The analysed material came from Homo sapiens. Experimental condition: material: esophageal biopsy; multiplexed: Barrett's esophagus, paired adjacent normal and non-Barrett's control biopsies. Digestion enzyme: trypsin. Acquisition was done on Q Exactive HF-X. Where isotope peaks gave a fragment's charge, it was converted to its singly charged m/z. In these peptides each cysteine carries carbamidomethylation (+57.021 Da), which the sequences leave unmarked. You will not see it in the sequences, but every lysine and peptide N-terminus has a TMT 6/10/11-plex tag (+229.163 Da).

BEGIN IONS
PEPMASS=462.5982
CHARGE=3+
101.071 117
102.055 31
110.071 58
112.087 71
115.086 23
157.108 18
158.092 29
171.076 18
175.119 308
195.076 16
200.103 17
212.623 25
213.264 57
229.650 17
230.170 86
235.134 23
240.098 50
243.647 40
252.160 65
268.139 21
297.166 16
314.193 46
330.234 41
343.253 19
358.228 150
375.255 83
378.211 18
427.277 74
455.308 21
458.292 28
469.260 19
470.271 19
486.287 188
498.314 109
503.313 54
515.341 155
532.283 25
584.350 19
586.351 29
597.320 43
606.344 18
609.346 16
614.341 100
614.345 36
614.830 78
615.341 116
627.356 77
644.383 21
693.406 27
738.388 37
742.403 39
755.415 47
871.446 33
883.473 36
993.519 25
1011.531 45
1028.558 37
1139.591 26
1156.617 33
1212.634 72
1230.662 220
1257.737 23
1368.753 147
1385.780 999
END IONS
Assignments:
175.119	y1 +R
515.341	y4 +ALR
644.383	y5 +E
1028.558	y8 +QQQ
358.228	b1 +Q
486.287	b2 +Q
614.345	b3 +Q
742.403	b4 +Q
871.446	b5 +E
606.344	b8++ +ALR
157.108	y1-H2O
158.092	y1-NH3
314.193	y2-NH3
427.277	y3-NH3
498.314	y4-NH3
627.356	y5-NH3
755.415	y6-NH3
378.211	y6-NH3++
883.473	y7-NH3
1011.531	y8-NH3
469.260	b2-NH3
597.320	b3-NH3
330.234	a1
458.292	a2
586.351	a3
1385.780	p
470.271	internal EALR
101.071	immonium Q
102.055	immonium E
112.087	immonium R-NH3
230.170	cleaved tag
Proposed sequence: QQQQEALRR
Conf.: secure, 99%
Competing matches: none
Matched intensity: 65%
Source protein: GRB10-interacting GYF protein 2 (GIGYF2, Q6Y7W6)
Organism: Homo sapiens
Neutral mass: 1384.773 Da